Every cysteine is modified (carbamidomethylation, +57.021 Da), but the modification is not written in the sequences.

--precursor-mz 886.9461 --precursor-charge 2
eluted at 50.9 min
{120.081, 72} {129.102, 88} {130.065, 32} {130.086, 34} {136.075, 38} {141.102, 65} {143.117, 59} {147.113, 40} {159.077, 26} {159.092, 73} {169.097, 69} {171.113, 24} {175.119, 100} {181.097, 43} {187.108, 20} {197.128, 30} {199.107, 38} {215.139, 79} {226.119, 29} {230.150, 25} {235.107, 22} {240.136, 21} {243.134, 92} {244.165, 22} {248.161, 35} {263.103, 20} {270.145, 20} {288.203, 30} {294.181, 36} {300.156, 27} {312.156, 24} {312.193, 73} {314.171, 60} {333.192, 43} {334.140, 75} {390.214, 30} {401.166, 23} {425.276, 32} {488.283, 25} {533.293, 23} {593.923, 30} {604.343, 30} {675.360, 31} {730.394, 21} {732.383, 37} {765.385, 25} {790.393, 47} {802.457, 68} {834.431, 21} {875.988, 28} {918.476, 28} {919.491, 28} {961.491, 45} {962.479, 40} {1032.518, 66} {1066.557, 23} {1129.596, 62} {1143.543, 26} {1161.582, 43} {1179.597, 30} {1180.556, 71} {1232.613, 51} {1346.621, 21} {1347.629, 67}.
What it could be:
* LEALDAQACALEAELR (firm, 99%)
Modifications: only the fixed ones; Molecular formula: C74H125N21O27S; Monoisotopic mass: 1771.8774 Da; Precursor mass error: +0.1 ppm; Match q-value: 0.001; Source protein: Ras association domain-containing protein 7 (Rassf7, Q9DD19); Protein positions: 212-227; Taxon: Mus musculus; Precursor neutral mass: 1771.878 Da; Order taken from the database: L1-E2, D5-Q7, A8-E12, A13-E14
Explained peaks: [(175.119, "y1"), (215.139, "a2"), (243.134, "b2"), (288.203, "y2"), (300.156, "ALD internal"), (314.171, "b3"), (488.283, "y4"), (1032.518, "y9"), (1143.543, "y10-NH3"), (1346.621, "y12")]

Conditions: Derived from Mus musculus. Recorded for this sample: material: keratinocytes; genotype: Cre-inducible TurboID-MAP3K1 transgenic. The peptides come from proteins digested with trypsin. Measured on Orbitrap Eclipse (HCD).